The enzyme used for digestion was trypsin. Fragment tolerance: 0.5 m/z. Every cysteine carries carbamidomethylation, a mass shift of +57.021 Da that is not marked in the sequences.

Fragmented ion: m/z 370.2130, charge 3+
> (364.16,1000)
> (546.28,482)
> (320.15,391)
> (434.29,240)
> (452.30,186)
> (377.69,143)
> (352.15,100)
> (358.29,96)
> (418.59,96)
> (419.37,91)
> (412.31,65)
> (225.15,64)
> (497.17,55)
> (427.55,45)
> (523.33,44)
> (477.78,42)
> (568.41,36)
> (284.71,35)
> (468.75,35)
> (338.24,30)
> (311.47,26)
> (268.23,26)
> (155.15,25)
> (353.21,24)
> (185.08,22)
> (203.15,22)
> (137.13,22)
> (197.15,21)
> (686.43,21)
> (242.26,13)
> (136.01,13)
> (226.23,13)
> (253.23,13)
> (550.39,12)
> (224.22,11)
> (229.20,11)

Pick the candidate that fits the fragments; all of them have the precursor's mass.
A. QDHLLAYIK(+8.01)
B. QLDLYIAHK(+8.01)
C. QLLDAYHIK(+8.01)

C
Matches among the b and y ions: 3 for A, 5 for B and 10 for C.

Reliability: firm, 99%
Ion assignments: 137.13 y1-H2O; 155.15 y1; 203.15 y3++; 225.15 b2-NH3; 268.23 y2; 284.71 y4++; 320.15 y5++; 338.24 b3-NH3; 364.16 prec-H2O+++; 377.69 y6++; 434.29 y7++; 452.30 b4-H2O; 477.78 b8++; 523.33 b5-H2O; 568.41 y4; 686.43 b6-H2O